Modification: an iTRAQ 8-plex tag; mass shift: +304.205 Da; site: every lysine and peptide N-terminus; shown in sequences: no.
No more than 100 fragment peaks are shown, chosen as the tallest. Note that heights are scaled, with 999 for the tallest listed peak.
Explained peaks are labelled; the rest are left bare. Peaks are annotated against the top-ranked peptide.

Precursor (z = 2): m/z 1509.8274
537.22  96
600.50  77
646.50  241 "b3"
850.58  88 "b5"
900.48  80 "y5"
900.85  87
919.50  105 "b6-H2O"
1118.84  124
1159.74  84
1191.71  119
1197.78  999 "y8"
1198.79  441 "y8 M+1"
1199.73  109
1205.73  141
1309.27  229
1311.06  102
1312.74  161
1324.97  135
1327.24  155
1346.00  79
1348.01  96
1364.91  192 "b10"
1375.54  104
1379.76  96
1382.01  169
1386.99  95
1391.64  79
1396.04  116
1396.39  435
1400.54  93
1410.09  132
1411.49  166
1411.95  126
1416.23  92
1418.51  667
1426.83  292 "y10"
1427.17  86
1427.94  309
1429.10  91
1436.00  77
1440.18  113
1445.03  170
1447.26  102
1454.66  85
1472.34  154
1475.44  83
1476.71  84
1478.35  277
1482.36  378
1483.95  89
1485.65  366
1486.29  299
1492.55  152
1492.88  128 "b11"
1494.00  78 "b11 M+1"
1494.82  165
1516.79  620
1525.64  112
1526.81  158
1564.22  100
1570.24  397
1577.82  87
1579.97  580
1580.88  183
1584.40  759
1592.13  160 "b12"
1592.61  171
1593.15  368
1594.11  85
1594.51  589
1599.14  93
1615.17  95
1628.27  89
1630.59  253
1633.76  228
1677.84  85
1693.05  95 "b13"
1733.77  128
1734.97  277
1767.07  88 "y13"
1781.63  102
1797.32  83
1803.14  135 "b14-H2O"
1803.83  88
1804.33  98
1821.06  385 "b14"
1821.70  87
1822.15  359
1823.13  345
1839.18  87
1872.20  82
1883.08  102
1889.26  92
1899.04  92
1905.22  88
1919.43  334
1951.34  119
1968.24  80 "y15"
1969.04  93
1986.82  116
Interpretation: LLDFGSLSNLQVTQPTVGMNFK with an M+1 precursor
P(correct): 85%
Also possible: none of these (confidence 15%)
Modified residues: only the fixed ones | Formula: C122[13C]14H221N33[15N]2O39S | Calculated monoisotopic mass: 3016.6517 Da | Measured neutral mass: 3017.640 Da (M+1 peak) | Stretches of unproven order: L1-D3, F4-G5, S6-L7, S8-N9, P15-V17, G18-K22

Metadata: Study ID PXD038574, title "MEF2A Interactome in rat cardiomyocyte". Material from Rattus norvegicus was analysed. Anti-Flag magnetic bead IP, acidic elution, trypsin digestion, iTRAQ 6-plex labelling, pooled, C18 desalting and high-pH reversed-phase fractionation; nano-LC C18 on Orbitrap Fusion with SPS-MS3 quantification. Protein digestion was performed with trypsin. Fragmentation was carried out by CID, with Orbitrap Fusion as the instrument. The fragment scans are low resolution (about ±0.5 m/z).